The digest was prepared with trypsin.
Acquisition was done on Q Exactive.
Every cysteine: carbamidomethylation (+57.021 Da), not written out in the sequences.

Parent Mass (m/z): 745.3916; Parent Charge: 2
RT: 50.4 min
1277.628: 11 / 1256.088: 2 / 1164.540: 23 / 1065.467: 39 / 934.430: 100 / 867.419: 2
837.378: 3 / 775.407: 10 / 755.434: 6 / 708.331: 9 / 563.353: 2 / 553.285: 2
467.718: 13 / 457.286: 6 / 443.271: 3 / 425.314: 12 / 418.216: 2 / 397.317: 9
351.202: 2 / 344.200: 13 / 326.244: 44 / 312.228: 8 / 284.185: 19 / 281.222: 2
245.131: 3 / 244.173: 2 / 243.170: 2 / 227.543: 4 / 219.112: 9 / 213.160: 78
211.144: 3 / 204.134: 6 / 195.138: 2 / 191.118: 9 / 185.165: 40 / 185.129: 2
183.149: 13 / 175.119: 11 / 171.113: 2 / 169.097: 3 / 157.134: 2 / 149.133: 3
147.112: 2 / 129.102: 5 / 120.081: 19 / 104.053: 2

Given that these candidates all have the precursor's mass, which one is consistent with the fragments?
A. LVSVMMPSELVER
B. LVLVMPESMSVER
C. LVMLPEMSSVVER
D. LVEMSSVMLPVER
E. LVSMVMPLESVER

Which one? B, LVLVMPESMSVER.

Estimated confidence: 99%
Peak annotations: imm(M) at 104.053 | y1 at 175.119 | a2 at 185.165 | b2 at 213.160 | int. VLV at 312.228 | b3 at 326.244 | int. LVM at 344.200 | a4 at 397.317 | b4 at 425.314 | int. VLVM at 443.271 | y8²⁺ at 467.718 | y6 at 708.331 | y7 at 837.378 | y8 at 934.430 | y9 at 1065.467 | y10 at 1164.540 | y11 at 1277.628